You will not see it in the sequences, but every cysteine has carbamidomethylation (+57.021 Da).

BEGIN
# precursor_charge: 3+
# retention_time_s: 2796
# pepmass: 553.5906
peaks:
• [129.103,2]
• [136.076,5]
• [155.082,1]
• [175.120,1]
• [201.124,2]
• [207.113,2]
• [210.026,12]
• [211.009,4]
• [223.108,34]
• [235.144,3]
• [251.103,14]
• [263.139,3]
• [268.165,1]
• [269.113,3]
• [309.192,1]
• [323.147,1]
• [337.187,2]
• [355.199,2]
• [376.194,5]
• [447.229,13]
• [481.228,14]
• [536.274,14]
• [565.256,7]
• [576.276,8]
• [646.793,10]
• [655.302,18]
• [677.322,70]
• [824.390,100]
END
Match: SYVYANHFTEAGGSR
P(correct): 0.99
PTMs: none | Formula: C73H103N21O24 | Precursor mass error: +0.9 ppm | Protein's organism: Homo sapiens | Peptide ends: one end was not made by the enzyme | Order taken from the database: S1-Y2, Y4-N6, G12-S14
Explained peaks: y8+ 824.390, y7+ 677.322, a2+ 223.108, y12++ 655.302, y9++ 481.228, b2+ 251.103, y5+ 447.229, y12-NH3++ 646.793, y6+ 576.276, y11-NH3++ 565.256, imm Y 136.076, y4+ 376.194, int. YV-CO 235.144, int. YV 263.139, int. ANH 323.147, y1+ 175.120

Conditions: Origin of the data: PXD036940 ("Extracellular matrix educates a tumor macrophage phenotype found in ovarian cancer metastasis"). Derived from Homo sapiens. Sample conditions: clinical group: ovarian cancer metastasis; extract: ECM enrichment, urea solubilization, trypsin digest. The protease used was trypsin. Instrument of acquisition: Q Exactive.